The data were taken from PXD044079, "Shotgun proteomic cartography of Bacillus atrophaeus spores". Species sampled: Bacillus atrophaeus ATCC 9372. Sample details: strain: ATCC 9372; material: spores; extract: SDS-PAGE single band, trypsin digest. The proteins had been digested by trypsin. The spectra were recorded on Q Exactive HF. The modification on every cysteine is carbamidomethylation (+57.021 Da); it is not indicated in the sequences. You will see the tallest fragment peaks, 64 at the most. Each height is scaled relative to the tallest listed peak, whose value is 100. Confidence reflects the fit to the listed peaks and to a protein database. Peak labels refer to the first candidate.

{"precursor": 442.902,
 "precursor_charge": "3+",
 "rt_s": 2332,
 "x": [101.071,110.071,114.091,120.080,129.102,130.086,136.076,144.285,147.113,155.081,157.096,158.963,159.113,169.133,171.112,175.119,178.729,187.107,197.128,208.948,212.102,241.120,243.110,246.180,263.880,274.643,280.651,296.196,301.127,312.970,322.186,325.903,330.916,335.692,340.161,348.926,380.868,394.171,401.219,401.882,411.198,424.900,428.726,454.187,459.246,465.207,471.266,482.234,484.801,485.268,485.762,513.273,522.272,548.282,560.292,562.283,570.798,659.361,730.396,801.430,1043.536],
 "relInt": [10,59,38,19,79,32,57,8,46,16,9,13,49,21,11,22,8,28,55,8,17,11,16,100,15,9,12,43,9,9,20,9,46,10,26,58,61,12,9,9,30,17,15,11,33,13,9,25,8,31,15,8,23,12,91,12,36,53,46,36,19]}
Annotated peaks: 101.07 = Q immonium, 110.07 = H immonium, 120.08 = F immonium, 159.11 = a_2+, 175.12 = y_1+, 187.11 = b_2+, 212.10 = PGG internal, 243.11 = GGQ internal, 280.65 = y_4++, 322.19 = y_2+, 340.16 = PGGQ internal, 380.87 = y_11+++, 401.22 = y_7++, 411.20 = PGGQA internal, 459.25 = y_3+, 482.23 = PGGQAA internal, 522.27 = y_10++, 560.29 = y_4+, 562.28 = y_11-NH3++, 570.80 = y_11++, 659.36 = y_5+, 730.40 = y_6+, 801.43 = y_7+, 1043.54 = y_10+
Assignment: VSPGGQAAVTHFR, almost certain, 99%
Modifications: none
Theoretical neutral mass: 1325.6840 Da
Matched intensity: 46%
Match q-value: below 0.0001
Taxon: Bacillus atrophaeus
Precursor neutral mass: 1325.684 Da